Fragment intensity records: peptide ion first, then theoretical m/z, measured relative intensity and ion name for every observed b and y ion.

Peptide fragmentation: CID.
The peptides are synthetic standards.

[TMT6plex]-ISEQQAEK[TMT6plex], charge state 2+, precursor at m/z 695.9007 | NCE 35
343.254 35 b(1)
376.276 51 y(1)
416.740 1 y(5)++
430.286 16 b(2)
505.318 24 y(2)
559.329 44 b(3)
576.355 42 y(3)
687.387 63 b(4)
704.414 17 y(4)
815.446 42 b(5)
832.473 40 y(5)
886.483 23 b(6)
961.515 20 y(6)
1015.526 45 b(7)
1048.547 100 y(7)

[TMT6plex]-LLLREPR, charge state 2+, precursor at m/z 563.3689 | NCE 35
175.119 7 y(1)
272.172 70 y(2)
343.254 3 b(1)
363.265 1 b(4)++
401.214 2 y(3)
427.787 4 b(5)++
456.338 3 b(2)
476.313 4 b(6)++
557.315 2 y(4)
569.422 2 b(3)
670.399 1 y(5)
725.523 7 b(4)
783.484 3 y(6)
854.566 100 b(5)
951.619 4 b(6)

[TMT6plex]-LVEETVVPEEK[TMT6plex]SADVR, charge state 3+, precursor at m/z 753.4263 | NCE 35
230.629 2 y(4)++
274.187 36 y(2)
343.254 4 b(1)
442.323 3 b(2)
452.774 2 y(6)++
517.296 3 y(7)++
571.365 4 b(3)
630.343 10 y(9)++
679.878 4 y(10)++
700.408 6 b(4)
779.936 5 y(12)++
801.456 5 b(5)
844.457 3 y(13)++
856.498 2 b(11)++
900.524 11 b(6)
908.978 2 y(14)++
935.532 1 b(13)++
958.512 5 y(15)++
993.046 100 b(14)++
999.592 13 b(7)
1042.580 4 b(15)++
1225.688 1 b(9)
1259.679 6 y(9)

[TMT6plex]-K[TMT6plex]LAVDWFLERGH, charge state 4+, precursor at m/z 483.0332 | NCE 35
156.077 1 y(1)
185.103 1 y(3)++
306.167 10 y(5)++
350.760 1 b(2)++
369.199 3 y(3)
379.701 9 y(6)++
386.278 3 b(3)++
386.861 5 y(9)+++
435.812 10 b(4)++
472.741 3 y(7)++
493.326 100 b(5)++
498.242 22 y(4)
530.254 1 y(8)++
573.012 6 b(10)+++
586.366 36 b(6)++
587.428 38 b(1)
592.019 9 b(11)+++
611.326 37 y(5)
659.900 36 b(7)++
716.442 3 b(8)++
758.394 6 y(6)
780.963 2 b(9)++

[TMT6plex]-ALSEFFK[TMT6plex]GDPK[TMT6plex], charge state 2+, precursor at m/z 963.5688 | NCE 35
301.207 1 b(1)
376.276 5 y(1)
414.291 2 b(2)
473.328 76 y(2)
501.323 1 b(3)
630.366 4 b(4)
641.384 1 b(7)++
645.377 1 y(4)
648.889 2 y(7)++
727.408 45 b(9)++
777.434 3 b(5)
813.469 2 y(10)++
924.503 3 b(6)
1002.635 2 y(5)
1149.703 2 y(6)
1281.761 6 b(7)
1296.772 5 y(7)
1338.782 2 b(8)
1453.809 100 b(9)
1512.846 2 y(9)

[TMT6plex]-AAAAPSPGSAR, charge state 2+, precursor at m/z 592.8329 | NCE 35
175.119 8 y(1)
246.156 2 y(2)
301.207 33 b(1)
333.188 1 y(3)
371.696 2 y(8)++
372.244 37 b(2)
390.210 3 y(4)
442.733 5 y(10)++
443.282 62 b(3)
487.262 16 y(5)
514.319 100 b(4)
574.294 22 y(6)
611.371 5 b(5)
671.347 93 y(7)
698.403 52 b(6)
742.384 38 y(8)
795.456 2 b(7)
813.421 45 y(9)
852.478 4 b(8)
884.458 52 y(10)
939.510 8 b(9)
1010.547 24 b(10)

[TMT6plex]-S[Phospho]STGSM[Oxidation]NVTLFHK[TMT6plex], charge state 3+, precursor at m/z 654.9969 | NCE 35
257.171 19 y(2)++
330.705 25 y(3)++
376.276 72 y(1)
387.247 13 y(4)++
397.169 8 b(1)
437.771 19 y(5)++
484.201 6 b(2)
487.305 15 y(6)++
513.335 100 y(2)
544.327 10 y(7)++
585.248 5 b(3)
617.844 20 y(8)++
642.270 12 b(4)
660.403 39 y(3)
661.360 17 y(9)++
689.871 12 y(10)++
729.302 5 b(5)
740.395 4 y(11)++
773.487 23 y(4)
783.911 7 y(12)++
794.357 23 b(12)++
874.535 36 y(5)
876.337 7 b(6)
973.603 3 y(6)
990.380 7 b(7)
1087.646 1 y(7)
1089.448 8 b(8)
1190.496 2 b(9)
1303.580 2 b(10)
1450.649 6 b(11)